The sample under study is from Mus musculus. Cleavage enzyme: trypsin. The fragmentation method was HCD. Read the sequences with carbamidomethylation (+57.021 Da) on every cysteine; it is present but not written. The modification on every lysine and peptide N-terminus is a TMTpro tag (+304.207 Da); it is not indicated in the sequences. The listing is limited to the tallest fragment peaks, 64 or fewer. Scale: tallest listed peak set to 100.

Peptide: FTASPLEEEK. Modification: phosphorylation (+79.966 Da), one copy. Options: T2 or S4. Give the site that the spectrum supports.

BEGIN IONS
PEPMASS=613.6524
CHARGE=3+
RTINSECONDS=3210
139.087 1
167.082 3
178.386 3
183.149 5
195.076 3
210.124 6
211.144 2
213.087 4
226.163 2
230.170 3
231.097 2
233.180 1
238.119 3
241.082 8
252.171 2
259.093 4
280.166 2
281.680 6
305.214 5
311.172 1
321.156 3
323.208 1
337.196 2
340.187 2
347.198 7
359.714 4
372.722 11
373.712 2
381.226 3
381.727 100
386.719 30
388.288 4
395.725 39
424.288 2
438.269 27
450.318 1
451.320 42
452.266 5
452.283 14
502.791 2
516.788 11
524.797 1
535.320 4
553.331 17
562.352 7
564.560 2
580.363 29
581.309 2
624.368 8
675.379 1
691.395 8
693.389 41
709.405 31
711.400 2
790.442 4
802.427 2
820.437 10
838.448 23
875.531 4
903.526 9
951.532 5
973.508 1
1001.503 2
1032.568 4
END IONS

FTAS[Phospho]PLEEEK, modified at S4. When tested against b2 at 553.331 and b3 at 624.368, the placement at S4 holds and the placement at T2 does not.

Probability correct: 99%
Annotated peaks: {"internal PL-CO": 183.149, "internal PL": 211.144, "y1^2+": 226.163, "internal EE-CO": 231.097, "internal EE-H2O": 241.082, "internal EE": 259.093, "y2-H2O^2+": 281.680, "cleaved tag": 305.214, "internal PLE": 340.187, "a1": 424.288, "y1": 451.320, "b1": 452.283, "y6^2+": 524.797, "b2-H2O": 535.320, "b2": 553.331, "y2-H2O": 562.352, "y2": 580.363, "b3": 624.368, "y3-H2O": 691.395, "b4-H3PO4": 693.389, "y3": 709.405, "b5-H3PO4": 790.442, "y4-H2O": 820.437, "y4": 838.448, "b6-H3PO4": 903.526, "y5": 951.532, "a6": 973.508, "b6": 1001.503, "b7-H3PO4": 1032.568}